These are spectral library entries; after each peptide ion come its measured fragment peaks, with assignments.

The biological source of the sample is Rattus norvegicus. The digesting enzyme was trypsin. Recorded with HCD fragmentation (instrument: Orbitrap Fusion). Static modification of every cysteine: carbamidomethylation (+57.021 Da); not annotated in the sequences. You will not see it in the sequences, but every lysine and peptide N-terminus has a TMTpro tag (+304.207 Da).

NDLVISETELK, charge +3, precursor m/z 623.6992
- 120.081 / 36
- 136.076 / 31
- 140.071 / 16
- 159.092 / 24
- 167.081 / 24
- 171.076 / 16
- 173.128 / 25 int IS-CO
- 173.497 / 51
- 173.502 / 41
- 175.119 / 30
- 183.113 / 42 int IS-H2O
- 185.092 / 18
- 185.165 / 22
- 189.087 / 57 int SE-CO
- 195.076 / 46
- 197.128 / 32
- 199.071 / 44 int SE-H2O
- 201.123 / 53 int IS
- 203.103 / 49 int ET-CO
- 213.087 / 78 int ET-H2O
- 217.082 / 92 int SE
- 230.170 / 110
- 231.097 / 68 int ET
- 232.177 / 21
- 233.180 / 46
- 282.108 / 22
- 282.181 / 29
- 300.119 / 198 int SET-H2O
- 305.214 / 96 tag ion
- 312.156 / 25
- 318.130 / 31 int SET
- 323.225 / 47
- 324.188 / 59
- 348.257 / 18
- 373.722 / 79
- 388.288 / 40
- 413.202 / 16
- 418.298 / 26
- 419.257 / 46 b1
- 429.162 / 22
- 430.264 / 17
- 434.256 / 16
- 450.317 / 38
- 451.320 / 741 y1
- 464.774 / 17
- 473.780 / 31
- 533.282 / 28
- 534.284 / 578 b2
- 564.404 / 524 y2
- 619.374 / 41 a3
- 646.365 / 25
- 647.368 / 872 b3
- 675.436 / 49 y3-H2O
- 693.447 / 142 y3
- 718.442 / 89 a4
- 745.435 / 40
- 746.437 / 1000 b4
- 794.494 / 130 y4
- 831.526 / 27 a5
- 859.521 / 216 b5
- 928.542 / 53 b6-H2O
- 946.552 / 28 b6
- 992.557 / 28 y6-H2O
- 1010.569 / 36 y6
Reliability: 99%

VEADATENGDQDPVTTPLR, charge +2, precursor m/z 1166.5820
- 138.055 / 18
- 173.149 / 13
- 173.498 / 72
- 173.502 / 41
- 175.119 / 73 y1
- 183.149 / 16 int PL-CO
- 186.076 / 27
- 199.108 / 15 int TP
- 204.087 / 16
- 211.144 / 20 int PL
- 230.170 / 69
- 233.180 / 29
- 280.166 / 13 int PVT-H2O
- 298.176 / 23 int PVT
- 305.214 / 101 tag ion
- 325.224 / 18
- 368.229 / 99 y3-NH3
- 376.288 / 122 a1
- 385.256 / 84 y3
- 404.283 / 213 b1
- 451.320 / 53
- 469.278 / 23 y4-NH3
- 486.303 / 51 y4
- 533.325 / 116 b2
- 564.405 / 37
- 576.368 / 12 a3
- 587.352 / 17 y5
- 604.362 / 60 b3
- 640.121 / 14
- 686.419 / 18 y6
- 719.389 / 174 b4
- 739.445 / 96
- 765.461 / 20 y7-H2O
- 766.450 / 27 y7-NH3
- 783.472 / 1000 y7
- 784.436 / 15
- 790.426 / 60 b5
- 873.465 / 15 b6-H2O
- 881.493 / 22
- 891.474 / 47 b6
- 944.499 / 71
- 1009.530 / 16 y9-NH3
- 1020.515 / 49 b7
- 1026.557 / 94 y9
- 1046.038 / 29
- 1114.068 / 12
- 1123.616 / 49
- 1144.571 / 15
- 1149.593 / 55
- 1157.574 / 35 precursor-H2O^2+
- 1184.195 / 12
- 1198.602 / 22 y11
- 1306.609 / 36 b10
- 1312.644 / 35 y12
- 1441.686 / 12 y13
- 1532.678 / 17 b12-NH3
- 1540.994 / 12
- 1542.744 / 16 y14
- 1544.379 / 12
- 1549.691 / 55 b12
- 1613.771 / 52 y15
- 1799.845 / 15 y17
- 1888.987 / 12
- 1928.885 / 17 y18
Reliability: 99%

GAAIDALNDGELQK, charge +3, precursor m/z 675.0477
- 157.133 / 53
- 159.076 / 33 int DA-CO
- 173.056 / 36 int DG
- 173.498 / 59
- 173.502 / 36
- 187.071 / 87 int DA
- 197.128 / 37
- 202.082 / 28 int ND-CO
- 212.066 / 27
- 213.050 / 28
- 225.123 / 30
- 228.134 / 52 int LN
- 229.118 / 160 int ID
- 230.077 / 225 int ND
- 230.170 / 124
- 232.177 / 29
- 233.180 / 58
- 242.150 / 43 int LQ
- 254.150 / 29
- 270.072 / 46
- 281.187 / 98
- 281.679 / 74 y2-NH3^2+
- 287.098 / 74 int NDG
- 290.193 / 39 y2^2+
- 300.155 / 104 int AID
- 302.098 / 81 int DGE
- 305.214 / 155 tag ion
- 309.200 / 184
- 323.225 / 28
- 326.135 / 24
- 343.161 / 54 int LND
- 362.236 / 74 b1
- 366.714 / 240
- 388.288 / 84
- 398.130 / 25
- 399.114 / 42
- 402.232 / 126
- 405.278 / 46 a2
- 416.141 / 60 int NDGE
- 433.273 / 256 b2
- 451.320 / 1000 y1
- 476.315 / 54 a3
- 504.310 / 912 b3
- 529.225 / 26
- 561.368 / 84 y2-H2O
- 562.352 / 292 y2-NH3
- 573.310 / 36
- 579.378 / 524 y2
- 589.399 / 54 a4
- 617.394 / 342 b4
- 634.373 / 33
- 657.425 / 42
- 692.462 / 305 y3
- 732.421 / 913 b5
- 775.463 / 43 a6
- 802.456 / 26
- 803.458 / 773 b6
- 821.504 / 28 y4
- 878.527 / 75 y5
- 888.547 / 30 a7
- 916.542 / 182 b7
- 993.553 / 41 y6
- 1030.583 / 36 b8
- 1107.594 / 29 y7
Reliability: 99%

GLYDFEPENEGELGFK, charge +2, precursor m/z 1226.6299
- 120.081 / 39 imm F
- 173.497 / 162
- 173.502 / 140
- 175.156 / 29
- 178.166 / 33
- 179.170 / 40
- 199.108 / 41 int EP-CO
- 227.102 / 64 int EP
- 230.170 / 428
- 232.177 / 94
- 233.180 / 192
- 244.093 / 34 int EN
- 305.214 / 326 tag ion
- 334.241 / 57 a1
- 341.145 / 88 int PEN
- 351.202 / 36
- 362.236 / 673 b1
- 388.287 / 128
- 447.325 / 279 a2
- 451.319 / 861 y1
- 464.287 / 39
- 470.187 / 110 int EPEN
- 475.320 / 577 b2
- 527.209 / 49 int PENEG
- 598.388 / 242 y2
- 610.388 / 123 a3
- 638.383 / 398 b3
- 639.225 / 53
- 655.409 / 827 y3
- 656.251 / 60 int PENEGE
- 741.341 / 30
- 752.407 / 30
- 753.409 / 1000 b4
- 768.493 / 300 y4
- 769.334 / 29
- 872.482 / 128 a5
- 897.537 / 86 y5
- 900.477 / 272 b5
- 954.556 / 220 y6
- 1001.525 / 174 a6
- 1011.505 / 27 b6-H2O
- 1028.519 / 37
- 1029.520 / 748 b6
- 1065.587 / 35 y7-H2O
- 1066.591 / 43 y7-H2O isotope
- 1083.599 / 89 y7
- 1115.351 / 25
- 1195.573 / 34
- 1197.641 / 54 y8
- 1198.646 / 71 y8 isotope
- 1218.123 / 39 precursor-NH3^2+
- 1255.615 / 27 b8
- 1256.618 / 65
- 1263.601 / 41
- 1268.621 / 52
- 1328.385 / 25
- 1370.661 / 43
- 1405.729 / 32 y10-H2O
- 1406.728 / 38 y10-H2O isotope
- 1423.736 / 177 y10
- 1424.739 / 323
- 1685.766 / 46
- 1700.857 / 45
- 1806.241 / 27
Reliability: 99%